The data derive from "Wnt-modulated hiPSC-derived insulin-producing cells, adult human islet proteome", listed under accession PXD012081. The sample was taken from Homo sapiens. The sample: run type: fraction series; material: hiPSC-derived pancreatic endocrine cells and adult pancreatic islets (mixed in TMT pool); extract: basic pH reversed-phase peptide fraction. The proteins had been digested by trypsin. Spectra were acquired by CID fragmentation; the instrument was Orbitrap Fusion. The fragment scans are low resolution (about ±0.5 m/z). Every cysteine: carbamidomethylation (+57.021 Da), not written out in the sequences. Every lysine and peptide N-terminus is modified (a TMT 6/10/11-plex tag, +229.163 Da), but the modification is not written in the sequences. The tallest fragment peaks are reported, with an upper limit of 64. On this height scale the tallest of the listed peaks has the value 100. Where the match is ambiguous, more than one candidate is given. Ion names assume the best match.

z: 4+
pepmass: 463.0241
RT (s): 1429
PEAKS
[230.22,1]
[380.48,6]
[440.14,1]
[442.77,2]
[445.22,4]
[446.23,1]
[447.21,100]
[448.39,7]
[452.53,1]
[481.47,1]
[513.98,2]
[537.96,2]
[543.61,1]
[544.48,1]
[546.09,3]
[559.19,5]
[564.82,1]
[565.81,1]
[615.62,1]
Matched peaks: y5^2 at 380.48, y6^2 at 445.22, b7^2 at 546.09
Suggested sequence: RM[+15.9949]SLVEEGAVKR (confidence 90%)
Monoisotopic mass: 1848.0657 Da
Mass error: +0.9 ppm
Intensity explained: 9%